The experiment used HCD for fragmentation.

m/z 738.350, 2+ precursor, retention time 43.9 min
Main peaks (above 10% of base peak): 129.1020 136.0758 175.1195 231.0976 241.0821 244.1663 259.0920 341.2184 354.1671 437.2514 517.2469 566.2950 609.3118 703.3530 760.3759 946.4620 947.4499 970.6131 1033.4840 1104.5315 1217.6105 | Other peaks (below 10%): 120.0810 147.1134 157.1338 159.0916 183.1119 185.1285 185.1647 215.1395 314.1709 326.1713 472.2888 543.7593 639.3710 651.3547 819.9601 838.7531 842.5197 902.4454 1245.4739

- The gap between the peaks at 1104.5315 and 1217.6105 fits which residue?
  The distance between the peaks is 113.0790, which fits the residue mass of leucine or isoleucine (L/I), 113.0841.

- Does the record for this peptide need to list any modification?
  None.

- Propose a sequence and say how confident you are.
  EELASWGHEYVR (prob. 99%)

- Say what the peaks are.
  immonium Y: 136.08
internal LA-CO: 157.13
immonium W: 159.09
y1: 175.12
internal LA: 185.13
a2: 231.10
b2-H2O: 241.08
b2: 259.09
internal ELA: 314.17
b3-H2O: 354.17
y3: 437.25
y8++: 517.25
y9-H2O++: 543.76
y4: 566.30
y10++: 609.31
y5: 703.35
y6: 760.38
y7: 946.46
y8: 1033.48
y9: 1104.53
y10: 1217.61